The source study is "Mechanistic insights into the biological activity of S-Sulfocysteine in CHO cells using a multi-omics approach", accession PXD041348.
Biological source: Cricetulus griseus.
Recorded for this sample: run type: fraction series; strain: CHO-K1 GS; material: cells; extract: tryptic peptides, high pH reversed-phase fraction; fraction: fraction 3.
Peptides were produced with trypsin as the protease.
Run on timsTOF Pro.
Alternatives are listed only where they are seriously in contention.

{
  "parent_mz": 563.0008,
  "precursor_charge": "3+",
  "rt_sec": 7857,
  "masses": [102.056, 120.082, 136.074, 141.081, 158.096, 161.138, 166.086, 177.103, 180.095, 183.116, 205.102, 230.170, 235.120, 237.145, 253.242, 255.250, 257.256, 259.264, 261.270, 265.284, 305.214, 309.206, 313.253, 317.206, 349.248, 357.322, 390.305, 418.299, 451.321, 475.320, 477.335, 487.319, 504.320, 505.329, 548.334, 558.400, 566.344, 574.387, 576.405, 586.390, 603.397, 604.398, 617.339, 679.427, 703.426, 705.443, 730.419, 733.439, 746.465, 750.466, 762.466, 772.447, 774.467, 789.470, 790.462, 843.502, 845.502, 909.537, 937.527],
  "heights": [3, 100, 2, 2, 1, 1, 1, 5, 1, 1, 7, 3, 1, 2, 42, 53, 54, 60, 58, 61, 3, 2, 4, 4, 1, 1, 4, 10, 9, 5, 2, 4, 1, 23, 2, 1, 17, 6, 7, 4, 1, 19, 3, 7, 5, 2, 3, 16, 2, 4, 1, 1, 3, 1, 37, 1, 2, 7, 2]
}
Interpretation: [TMTpro]-LSVEGFALDK[TMTpro] (prob. 0.99)
Elemental formula: C65[13C]14H129N13[15N]4O22
Monoisotopic mass: 1685.9849 Da
Bonds covered: 9 of 9
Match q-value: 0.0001
Neutral mass: 1685.981 Da
Peak identities: 102.056 (immonium E); 120.082 (immonium F); 305.214 (intact tag); 390.305 (a1); 418.299 (b1); 451.321 (y1); 477.335 (a2); 487.319 (b2-H2O); 505.329 (b2); 548.334 (y2-H2O); 566.344 (y2); 576.405 (a3); 586.390 (b3-H2O); 604.398 (b3); 679.427 (y3); 705.443 (a4); 733.439 (b4); 750.466 (y4); 762.466 (a5); 772.447 (b5-H2O); 790.462 (b5); 909.537 (a6); 937.527 (b6)